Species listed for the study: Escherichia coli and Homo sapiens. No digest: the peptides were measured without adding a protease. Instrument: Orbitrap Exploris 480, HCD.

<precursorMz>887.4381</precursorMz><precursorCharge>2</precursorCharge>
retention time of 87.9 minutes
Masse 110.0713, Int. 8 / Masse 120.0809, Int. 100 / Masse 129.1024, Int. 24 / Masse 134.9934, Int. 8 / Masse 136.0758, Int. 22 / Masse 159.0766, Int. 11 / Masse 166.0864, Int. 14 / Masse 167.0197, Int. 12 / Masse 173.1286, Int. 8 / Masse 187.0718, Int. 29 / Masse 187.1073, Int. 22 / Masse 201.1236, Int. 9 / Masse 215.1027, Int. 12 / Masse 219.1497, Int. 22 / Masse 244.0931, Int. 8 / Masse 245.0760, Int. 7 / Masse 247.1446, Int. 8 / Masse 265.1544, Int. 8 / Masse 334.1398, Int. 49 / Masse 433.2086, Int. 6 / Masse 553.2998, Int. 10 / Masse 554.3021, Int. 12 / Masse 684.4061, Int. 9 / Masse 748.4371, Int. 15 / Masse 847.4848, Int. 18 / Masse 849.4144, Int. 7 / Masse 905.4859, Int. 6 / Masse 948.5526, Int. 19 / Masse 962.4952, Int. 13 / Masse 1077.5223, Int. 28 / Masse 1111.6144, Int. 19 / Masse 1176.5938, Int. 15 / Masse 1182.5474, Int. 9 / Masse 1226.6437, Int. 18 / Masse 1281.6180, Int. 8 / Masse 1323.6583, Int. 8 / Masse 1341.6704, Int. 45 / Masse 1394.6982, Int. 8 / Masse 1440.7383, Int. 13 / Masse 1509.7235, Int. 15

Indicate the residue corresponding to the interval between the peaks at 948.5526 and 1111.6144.
The step is 163.0618; tyrosine (Y) has residue mass 163.0633 and matches it.

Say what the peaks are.
imm(F)	120.0809
imm(Y)	136.0758
a2	159.0766
y1	166.0864
int TV-CO	173.1286
b2	187.0718
int VD-CO	187.1073
int TV	201.1236
int VD	215.1027
y2-H2O	247.1446
y2	265.1544
b3	334.1398
b4	433.2086
y6	748.4371
y8	948.5526
y9	1111.6144
b10	1182.5474
y10	1226.6437
b11	1281.6180
y11-H2O	1323.6583
y11	1341.6704
b12	1394.6982
y12	1440.7383
b13	1509.7235

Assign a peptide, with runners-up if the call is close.
- GEFVDDYTVRVIDVF	99%